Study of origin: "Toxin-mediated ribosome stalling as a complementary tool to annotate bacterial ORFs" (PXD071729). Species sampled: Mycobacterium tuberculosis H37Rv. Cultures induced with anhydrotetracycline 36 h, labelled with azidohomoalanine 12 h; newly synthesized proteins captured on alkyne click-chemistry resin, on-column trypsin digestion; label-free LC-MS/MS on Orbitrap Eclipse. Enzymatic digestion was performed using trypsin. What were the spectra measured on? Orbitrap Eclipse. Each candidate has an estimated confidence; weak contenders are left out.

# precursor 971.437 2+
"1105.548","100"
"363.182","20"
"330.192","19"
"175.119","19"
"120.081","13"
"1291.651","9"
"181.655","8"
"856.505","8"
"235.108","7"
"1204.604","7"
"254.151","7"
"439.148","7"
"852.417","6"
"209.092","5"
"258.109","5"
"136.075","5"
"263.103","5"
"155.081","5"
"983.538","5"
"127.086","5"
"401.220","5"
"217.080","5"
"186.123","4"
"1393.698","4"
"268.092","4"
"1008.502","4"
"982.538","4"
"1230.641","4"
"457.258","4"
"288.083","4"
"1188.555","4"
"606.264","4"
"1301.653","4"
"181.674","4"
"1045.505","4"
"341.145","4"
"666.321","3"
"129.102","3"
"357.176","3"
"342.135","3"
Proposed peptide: GDDFDTSVPGVFVAGDMGR (confidence 99%)
Modifications: none; Cleavages seen: 9 of 18; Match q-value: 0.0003; From protein: Glutamate synthase [NADPH] small chain (gltD, P9WN19); Residues: 429-447; Residues the ladder does not order: G1-D3, F4-T6, G10-V11, F12-V13, A14-D16, M17-G18
Explained peaks: 175.119 y1 | 363.182 y3 | 606.264 y6 | 852.417 y8 | 1008.502 y10 | 1105.548 y11 | 1204.604 y12 | 1291.651 y13 | 288.083 b3 | 127.086 int. PG-CO | 155.081 int. PG | 235.108 int. DF-CO | 254.151 int. VPG | 263.103 int. DF | 401.220 int. PGVF | 120.081 F immonium